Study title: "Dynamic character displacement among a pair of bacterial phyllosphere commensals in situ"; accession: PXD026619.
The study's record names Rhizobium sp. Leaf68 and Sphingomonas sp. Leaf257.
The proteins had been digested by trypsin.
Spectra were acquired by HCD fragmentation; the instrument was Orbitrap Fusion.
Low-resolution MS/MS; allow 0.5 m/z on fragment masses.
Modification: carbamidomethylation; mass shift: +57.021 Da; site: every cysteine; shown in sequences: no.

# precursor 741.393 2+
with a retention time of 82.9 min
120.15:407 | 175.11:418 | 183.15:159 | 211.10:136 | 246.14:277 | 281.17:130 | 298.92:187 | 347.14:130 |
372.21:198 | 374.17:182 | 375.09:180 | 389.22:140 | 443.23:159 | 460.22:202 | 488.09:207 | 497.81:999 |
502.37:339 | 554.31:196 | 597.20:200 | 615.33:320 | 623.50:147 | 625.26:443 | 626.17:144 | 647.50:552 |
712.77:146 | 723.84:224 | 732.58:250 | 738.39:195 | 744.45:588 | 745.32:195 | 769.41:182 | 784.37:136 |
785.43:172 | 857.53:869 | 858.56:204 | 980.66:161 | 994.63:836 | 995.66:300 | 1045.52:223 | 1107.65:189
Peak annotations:
175.11	y1 +R
389.22	y3 +VD
502.37	y4 +L
615.33	y5 +I
744.45	y6 +E
857.53	y7 +L
994.63	y8 +H
497.81	y8++
1107.65	y9 +L
554.31	y9++
647.50	y11++ +GE
246.14	b3 +GMG
488.09	b5 +EL
625.26	b6 +H
738.39	b7 +L
372.21	y3-NH3
347.14	a4
460.22	a5
732.58	precursor-H2O++
626.17	b6 isotope
745.32	y6 isotope
858.56	y7 isotope
995.66	y8 isotope
Candidates, best first:
1. GMGELHLEILVDR, 99%
Formula: C64H108N18O20S | Theoretical neutral mass: 1480.7708 Da | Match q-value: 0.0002